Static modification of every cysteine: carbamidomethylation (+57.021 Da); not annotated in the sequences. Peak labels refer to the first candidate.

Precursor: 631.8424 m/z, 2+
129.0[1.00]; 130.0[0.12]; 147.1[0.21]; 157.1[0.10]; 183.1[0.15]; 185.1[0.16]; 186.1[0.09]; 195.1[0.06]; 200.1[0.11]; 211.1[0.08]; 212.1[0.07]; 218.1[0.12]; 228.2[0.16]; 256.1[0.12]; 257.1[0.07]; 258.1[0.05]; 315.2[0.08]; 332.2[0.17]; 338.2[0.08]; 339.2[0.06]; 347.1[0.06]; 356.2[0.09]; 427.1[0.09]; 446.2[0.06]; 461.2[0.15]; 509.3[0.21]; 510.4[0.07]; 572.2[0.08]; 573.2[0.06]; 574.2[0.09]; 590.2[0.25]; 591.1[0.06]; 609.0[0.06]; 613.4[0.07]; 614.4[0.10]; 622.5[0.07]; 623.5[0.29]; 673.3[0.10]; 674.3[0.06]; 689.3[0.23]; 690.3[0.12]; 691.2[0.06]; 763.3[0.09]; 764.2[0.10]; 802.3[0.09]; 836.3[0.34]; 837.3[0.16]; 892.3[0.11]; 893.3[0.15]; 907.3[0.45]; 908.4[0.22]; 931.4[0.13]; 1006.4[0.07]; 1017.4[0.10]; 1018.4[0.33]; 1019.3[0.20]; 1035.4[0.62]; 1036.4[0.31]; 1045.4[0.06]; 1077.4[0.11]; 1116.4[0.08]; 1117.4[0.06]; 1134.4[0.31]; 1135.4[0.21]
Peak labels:
147.1 y_1+ +K
218.1 y_2+ +A
332.2 y_3+ +N
461.2 y_4+ +E
590.2 y_5+ +E
689.3 y_6+ +V
836.3 y_7+ +F
907.3 y_8+ +A
1035.4 y_9+ +Q
1134.4 y_10+ +V
228.2 b_2+ +KV
356.2 b_3+ +Q
427.1 b_4+ +A
574.2 b_5+ +F
673.3 b_6+ +V
802.3 b_7+ +E
931.4 b_8+ +E
1045.4 b_9+ +N
129.0 y_1-H2O+
315.2 y_3-NH3+
572.2 y_5-H2O+
509.3 y_9-H2O++
211.1 b_2-NH3+
338.2 b_3-H2O+
200.1 a_2+
591.1 y_5+ iso1
674.3 b_6+ iso1
690.3 y_6+ iso1
837.3 y_7+ iso1
908.4 y_8+ iso1
1036.4 y_9+ iso1
1135.4 y_10+ iso1
Proposed peptide: KVQAFVEENAK
Certainty: 99%
Competing matches: nothing close
Modified residues: none
Elemental formula: C56H91N15O18
Theoretical neutral mass: 1261.6667 Da
Error: +2.8 ppm
Matched intensity: 66%
Backbone bonds with an ion: 10 of 10
Neutral mass: 1261.670 Da

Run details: The biological material was derived from Exaiptasia diaphana. Sample conditions: material: host tissue fraction (symbionts removed). For digestion, trypsin was used. Instrument: Orbitrap Fusion Lumos, HCD. MS2 resolution: low (0.5 m/z tolerance).